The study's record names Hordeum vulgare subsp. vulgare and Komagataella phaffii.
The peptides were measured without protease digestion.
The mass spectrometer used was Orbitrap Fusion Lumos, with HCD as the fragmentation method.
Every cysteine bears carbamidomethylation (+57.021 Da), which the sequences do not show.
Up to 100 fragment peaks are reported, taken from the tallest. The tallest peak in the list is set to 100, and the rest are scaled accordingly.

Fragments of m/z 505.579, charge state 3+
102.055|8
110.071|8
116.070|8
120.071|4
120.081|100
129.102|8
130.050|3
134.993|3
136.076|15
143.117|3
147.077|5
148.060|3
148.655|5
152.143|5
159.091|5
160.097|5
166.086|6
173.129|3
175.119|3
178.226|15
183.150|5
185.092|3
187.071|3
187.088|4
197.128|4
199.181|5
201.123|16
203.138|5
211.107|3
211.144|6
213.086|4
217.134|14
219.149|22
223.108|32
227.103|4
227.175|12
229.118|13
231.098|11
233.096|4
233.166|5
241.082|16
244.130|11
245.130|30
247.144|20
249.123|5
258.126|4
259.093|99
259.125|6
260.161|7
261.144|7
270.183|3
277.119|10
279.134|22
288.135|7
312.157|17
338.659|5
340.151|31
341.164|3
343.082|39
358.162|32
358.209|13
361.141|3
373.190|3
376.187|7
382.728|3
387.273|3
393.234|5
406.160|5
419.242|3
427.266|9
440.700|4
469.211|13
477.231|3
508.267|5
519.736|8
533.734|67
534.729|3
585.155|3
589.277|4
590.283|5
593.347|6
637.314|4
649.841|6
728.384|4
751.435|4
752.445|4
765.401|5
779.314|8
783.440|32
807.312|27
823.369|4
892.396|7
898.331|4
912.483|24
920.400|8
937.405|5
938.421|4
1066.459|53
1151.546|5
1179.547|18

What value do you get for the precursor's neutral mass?
1513.715 Da, from (m/z − 1.00728) × 3.

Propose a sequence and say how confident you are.
RHVDEGEGGEIIFG
Confidence: 0.99

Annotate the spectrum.
120.081 Imm-F; 533.734 b10^2; 1066.459 b10; 223.108 y2; 1179.547 b11; 469.211 b9^2; 920.400 b9-NH3; 102.055 Imm-E; 110.071 Imm-H; 590.283 b11^2; 937.405 b9; 1151.546 a11; 338.659 b6-H2O^2; 508.267 b4; 393.234 b3; 823.369 b7; 637.314 b5; 440.700 b8^2

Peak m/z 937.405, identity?
m/z 937.405 is labelled b9, which refers to the first 9 residues (RHVDEGEGG), charge 1+.

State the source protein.
Aspartic proteinase (LOC123450729, A0A287GN26, Hordeum vulgare), residues 228 to 241.